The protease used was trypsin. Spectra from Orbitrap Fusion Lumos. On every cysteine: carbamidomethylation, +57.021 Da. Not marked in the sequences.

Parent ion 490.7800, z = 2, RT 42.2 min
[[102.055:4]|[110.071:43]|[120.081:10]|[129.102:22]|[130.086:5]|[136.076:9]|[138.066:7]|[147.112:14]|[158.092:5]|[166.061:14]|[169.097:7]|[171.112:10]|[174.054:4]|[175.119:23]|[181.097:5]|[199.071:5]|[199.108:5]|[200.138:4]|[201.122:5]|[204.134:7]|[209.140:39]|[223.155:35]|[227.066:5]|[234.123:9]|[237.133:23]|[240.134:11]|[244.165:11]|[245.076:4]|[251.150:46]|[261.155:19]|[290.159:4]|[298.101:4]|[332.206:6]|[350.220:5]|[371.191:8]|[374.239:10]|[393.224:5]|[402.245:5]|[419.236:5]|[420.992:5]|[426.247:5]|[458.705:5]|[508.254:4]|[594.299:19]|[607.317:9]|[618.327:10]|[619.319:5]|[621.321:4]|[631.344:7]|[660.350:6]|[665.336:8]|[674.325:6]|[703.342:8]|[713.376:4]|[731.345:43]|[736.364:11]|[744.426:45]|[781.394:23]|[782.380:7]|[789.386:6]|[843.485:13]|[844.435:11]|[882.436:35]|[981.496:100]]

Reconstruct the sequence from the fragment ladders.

The precursor appears at m/z 490.7800 with charge 2+; its neutral mass is 979.545 Da.

y series, read from the C-terminus, beginning at water plus a proton (19.018):
y1 147.112: +128.094 = K
y2 204.134: +57.022 = G
y3 261.155: +57.021 = G
y4 374.239: +113.084 = L/I
y6 631.344: +257.105 = possibly A + W, or E + Q
y7 744.426: +113.082 = L/I
y8 843.485: +99.059 = V
Between the last y ion and the whole peptide (MH+): 137.07 = H

b series (read from the N-terminus; start 1.007, a proton):
b2 237.133: +236.126 = possibly H + V
b3 350.220: +113.087 = L/I
b5 607.317: +257.097 = possibly A + W, or C(+57.02) + P, or E + Q

That gives HVL<gap 257.097>LGGK; these steps do not settle the rest. L stands for leucine or isoleucine, which have the same mass.

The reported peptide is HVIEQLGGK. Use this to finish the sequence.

257.097 Da is EQ, whose residues add up to 257.101.
Total: 979.545 Da calculated, 979.545 Da from the precursor.

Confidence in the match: 99%
Peak identities:
y7	744.426
immonium H	110.071
a2	209.140
b2	237.133
y1-H2O	129.102
y3	261.155
y1	147.112
y8	843.485
b4^2+	240.134
y4	374.239
b5	607.317
int. IEQ	371.191
y2	204.134
y6	631.344
b3-H2O	332.206
y1-NH3	130.086
b3	350.220
immonium E	102.055